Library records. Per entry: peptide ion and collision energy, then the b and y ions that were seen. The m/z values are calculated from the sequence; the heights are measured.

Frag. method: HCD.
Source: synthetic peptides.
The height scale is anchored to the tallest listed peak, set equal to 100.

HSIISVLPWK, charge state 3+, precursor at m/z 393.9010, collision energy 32
147.113/9 "y1",215.626/10 "y3++",225.098/55 "b2",269.653/2 "b5++",272.168/2 "y4++",333.192/37 "y2",338.182/43 "b3",430.245/100 "y3",
451.266/26 "b4",538.298/23 "b5",543.329/26 "y4",637.367/12 "b6",642.397/4 "y5",729.429/6 "y6"

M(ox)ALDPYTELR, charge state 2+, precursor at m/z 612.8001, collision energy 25
175.119/4 "y1",219.080/49 "b2",288.203/6 "y2",332.164/40 "b3",389.708/10 "y6++",417.246/3 "y3",447.191/41 "b4",447.222/2 "y7++",
518.293/5 "y4",681.357/4 "y5",707.307/1 "b6",778.409/100 "y6",893.436/63 "y7",937.397/1 "b8",1006.520/37 "y8",1077.557/7 "y9"

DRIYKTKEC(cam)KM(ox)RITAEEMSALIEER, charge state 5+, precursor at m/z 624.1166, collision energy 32
175.119/24 "y1",272.135/2 "b2",273.648/10 "y4++",304.162/28 "y2",330.190/5 "y5++",433.204/64 "y3",453.264/4 "b7++",517.785/3 "b8++",
546.288/100 "y4",548.283/7 "b4",597.800/3 "b9++",637.669/3 "b15+++",659.372/46 "y5",680.684/21 "b16+++",723.698/67 "b17+++",730.409/16 "y6",
746.372/9 "y13++",767.378/19 "b18+++",796.389/20 "b19+++",814.399/18 "y20+++",817.441/16 "y7",820.068/20 "b20+++",1085.043/5 "b17++"

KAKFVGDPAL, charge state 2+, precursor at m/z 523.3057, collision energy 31
132.102/23 "y1",200.139/6 "b2",203.139/9 "y2",300.192/100 "y3",316.200/1 "b6++",328.234/8 "b3",373.713/18 "b7++",415.219/3 "y4",
422.240/29 "b8++",457.758/90 "b9++",472.240/5 "y5",475.303/5 "b4",571.309/5 "y6",574.371/18 "b5",631.393/16 "b6",746.420/94 "b7",
843.472/5 "b8",846.472/6 "y8",914.509/34 "b9",917.509/9 "y9"

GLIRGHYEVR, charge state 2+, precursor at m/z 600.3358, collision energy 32
171.113/4 "b2",175.119/48 "y1",274.187/100 "y2",284.197/3 "b3",317.693/2 "b6++",380.690/2 "y6++",399.224/3 "b7++",403.230/3 "y3",
440.298/7 "b4",458.741/2 "y7++",463.746/26 "b8++",497.319/2 "b5",513.280/7 "b9++",515.283/3 "y8++",566.293/5 "y4",634.378/10 "b6",
703.352/5 "y5",760.374/23 "y6",797.442/6 "b7",926.484/56 "b8",1025.553/11 "b9"

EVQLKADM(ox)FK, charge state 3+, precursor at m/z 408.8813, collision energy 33
147.113/55 "y1",229.118/3 "b2",294.181/32 "y2",378.191/39 "y6++",434.733/16 "y7++",441.217/29 "y3",498.763/6 "y8++",556.244/26 "y4",
627.281/100 "y5",755.376/26 "y6",868.460/3 "y7"

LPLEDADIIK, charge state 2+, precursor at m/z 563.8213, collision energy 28
147.113/5 "y1",211.144/13 "b2",260.197/2 "y2",324.228/2 "b3",373.281/3 "y3",453.271/2 "b4",458.753/2 "y8++",507.279/100 "y9++",
559.345/3 "y5",674.372/7 "y6",754.362/6 "b7",803.415/18 "y7",867.446/4 "b8",916.499/23 "y8",1013.551/9 "y9"

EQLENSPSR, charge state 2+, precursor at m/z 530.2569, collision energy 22
175.119/6 "y1",258.108/54 "b2",262.151/7 "y2",345.164/2 "y6++",359.204/90 "y3",371.193/12 "b3",401.706/46 "y7++",446.236/77 "y4",
465.736/6 "y8++",500.235/5 "b4",560.279/100 "y5",614.278/2 "b5",689.321/73 "y6",701.310/3 "b6",802.405/68 "y7"

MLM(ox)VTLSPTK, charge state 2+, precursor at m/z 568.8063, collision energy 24
147.113/6 "y1",245.132/36 "b2",248.160/3 "y2",345.213/27 "y3",392.167/63 "b3",432.245/36 "y4",446.744/37 "y8++",491.236/14 "b4",
503.286/31 "y9++",545.329/21 "y5",592.283/8 "b5",646.377/70 "y6",705.367/5 "b6",745.445/100 "y7",792.399/6 "b7",892.481/81 "y8",
1005.565/11 "y9"

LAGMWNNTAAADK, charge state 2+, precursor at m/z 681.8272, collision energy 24
147.113/6 "y1",185.128/31 "b2",242.150/45 "b3",262.140/21 "y2",333.177/23 "y3",373.190/21 "b4",404.214/21 "y4",475.251/13 "y5",
495.736/26 "y9++",559.270/15 "b5",561.256/10 "y10++",576.299/13 "y6",589.767/26 "y11++",625.285/26 "y12++",673.313/37 "b6",690.342/24 "y7",
787.356/5 "b7",804.385/63 "y8",959.440/3 "b9",990.464/100 "y9",1030.477/3 "b10",1101.515/3 "b11",1121.504/10 "y10",1178.526/48 "y11",
1216.542/3 "b12",1249.563/8 "y12"

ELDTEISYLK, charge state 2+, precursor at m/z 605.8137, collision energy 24
147.113/22 "y1",243.134/23 "b2",260.197/43 "y2",358.161/3 "b3",423.260/25 "y3",427.237/7 "y7++",459.209/4 "b4",484.750/10 "y8++",
510.292/72 "y4",541.292/4 "y9++",588.251/4 "b5",623.376/69 "y5",701.335/2 "b6",752.419/52 "y6",853.467/35 "y7",951.431/2 "b8",
968.494/100 "y8",1081.578/3 "y9"

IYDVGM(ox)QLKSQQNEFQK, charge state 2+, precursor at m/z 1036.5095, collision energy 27
275.171/17 "y2",392.182/33 "b3",422.240/17 "y3",791.388/50 "y13++",840.922/100 "y14++",898.436/50 "y15++",936.450/17 "b8",979.967/17 "y16++",
1008.474/67 "y8",1136.569/50 "y9",1249.654/33 "y10"

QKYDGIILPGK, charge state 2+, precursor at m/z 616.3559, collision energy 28
147.113/12 "y1",204.134/11 "y2",257.161/3 "b2",301.187/100 "y3",414.271/22 "y4",420.224/3 "b3",527.355/8 "y5",552.327/6 "y10++",
697.461/11 "y7",705.357/2 "b6",812.488/13 "y8",818.441/3 "b7",931.525/8 "b8",975.551/34 "y9"

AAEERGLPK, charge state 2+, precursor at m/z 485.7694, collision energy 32
143.081/16 "b2",147.113/20 "y1",244.166/80 "y2",272.124/3 "b3",357.250/1 "y3",364.190/6 "b7++",401.167/1 "b4",412.717/7 "b8++",
414.732/11 "y7++",450.251/17 "y8++",570.372/3 "y5",614.289/11 "b6",727.373/100 "b7",828.457/26 "y7",899.495/9 "y8"